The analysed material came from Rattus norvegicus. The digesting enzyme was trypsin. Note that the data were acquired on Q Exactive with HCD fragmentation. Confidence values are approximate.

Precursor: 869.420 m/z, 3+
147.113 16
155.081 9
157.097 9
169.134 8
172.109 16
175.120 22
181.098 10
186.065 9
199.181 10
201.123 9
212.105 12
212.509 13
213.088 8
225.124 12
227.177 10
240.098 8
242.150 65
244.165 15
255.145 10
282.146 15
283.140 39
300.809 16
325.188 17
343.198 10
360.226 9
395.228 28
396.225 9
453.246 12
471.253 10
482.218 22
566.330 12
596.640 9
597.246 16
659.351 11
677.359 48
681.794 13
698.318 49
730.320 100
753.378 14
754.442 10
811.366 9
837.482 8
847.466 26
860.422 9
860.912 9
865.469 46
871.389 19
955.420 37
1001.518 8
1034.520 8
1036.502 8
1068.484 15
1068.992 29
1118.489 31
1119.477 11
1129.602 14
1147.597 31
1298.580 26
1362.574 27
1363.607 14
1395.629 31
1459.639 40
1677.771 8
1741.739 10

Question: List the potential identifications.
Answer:
1. LQTQPPSLPGQPPM[Oxidation]YSGTIDC[Carbamidomethyl]FR	firm, 99%

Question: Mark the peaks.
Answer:
155.081 → internal PG
175.120 → y1+
201.123 → internal SL
225.124 → b2-NH3+
242.150 → b2+
282.146 → internal PPS
283.140 → internal PGQ
325.188 → b3-H2O+
343.198 → b3+
395.228 → internal PPSL
396.225 → internal LPGQ
453.246 → b4-H2O+
471.253 → b4+
482.218 → y3+
597.246 → y4+
681.794 → y11++
698.318 → y12-CH4SO++
730.320 → y12++
811.366 → y6+
837.482 → a8+
847.466 → b8-H2O+
865.469 → b8+
871.389 → y15++
955.420 → y8+
1036.502 → y19-CH4SO++
1068.484 → y19++
1068.992 → y19++ 13C
1118.489 → y9+
1129.602 → b11-H2O+
1147.597 → b11+
1298.580 → y11-CH4SO+
1362.574 → y11+
1395.629 → y12-CH4SO+
1459.639 → y12+
1677.771 → y15-CH4SO+
1741.739 → y15+

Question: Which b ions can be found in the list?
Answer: b2, b3, b4, b8 and b11.

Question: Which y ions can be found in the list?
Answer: y1, y3, y4, y6, y8, y9, y11, y12, y15 and y19.

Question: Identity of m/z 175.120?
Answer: Identity of m/z 175.120: y1+ - the last residue (R), charge 1+.

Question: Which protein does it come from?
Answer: Mitochondrial carnitine/acylcarnitine carrier protein (Slc25a20, P97521), residues 38 to 60.